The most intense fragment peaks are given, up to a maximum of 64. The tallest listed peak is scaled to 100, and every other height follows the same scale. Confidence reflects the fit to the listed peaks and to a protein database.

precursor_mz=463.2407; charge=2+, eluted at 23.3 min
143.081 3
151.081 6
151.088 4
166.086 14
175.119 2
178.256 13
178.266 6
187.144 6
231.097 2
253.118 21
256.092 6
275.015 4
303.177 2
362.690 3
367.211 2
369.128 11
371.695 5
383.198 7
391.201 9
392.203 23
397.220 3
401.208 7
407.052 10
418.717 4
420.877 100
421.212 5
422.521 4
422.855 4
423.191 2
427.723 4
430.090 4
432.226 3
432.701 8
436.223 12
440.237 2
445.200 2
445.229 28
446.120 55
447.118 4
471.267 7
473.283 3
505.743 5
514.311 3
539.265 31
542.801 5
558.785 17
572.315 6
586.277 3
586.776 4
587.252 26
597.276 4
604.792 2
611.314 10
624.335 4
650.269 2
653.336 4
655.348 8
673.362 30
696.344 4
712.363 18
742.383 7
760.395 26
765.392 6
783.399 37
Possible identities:
1. AAATRTTSF (confidence 0.99)
Modifications: none | Cleavages seen: 8 of 8 | Neutral mass: 924.467 Da | Order not fixed by the main ion series: none
Peaks accounted for:
y1 +F	166.086
y2 +S	253.118
y5 +RTT	611.314
y6 +T	712.363
y7 +A	783.399
y7^2+	392.203
y8^2+ +A	427.723
b2 +AA	143.081
b5 +ATR	471.267
b6 +T	572.315
b7 +T	673.362
b8 +S	760.395
y7-H2O	765.392
y7-H2O^2+	383.198
y8-H2O^2+	418.717
b7-H2O	655.348
b8-H2O	742.383
b8-H2O^2+	371.695

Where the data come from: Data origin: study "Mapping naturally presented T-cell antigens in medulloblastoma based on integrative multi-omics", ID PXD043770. The sample derives from Homo sapiens. The sample: material: brain tumor tissue; clinical group: medulloblastoma; extract: HLA class I immunoprecipitation (W6/32). Sample preparation did not include digestion with a protease. The fragmentation method was CID, and the measurements were made on Orbitrap Fusion Lumos.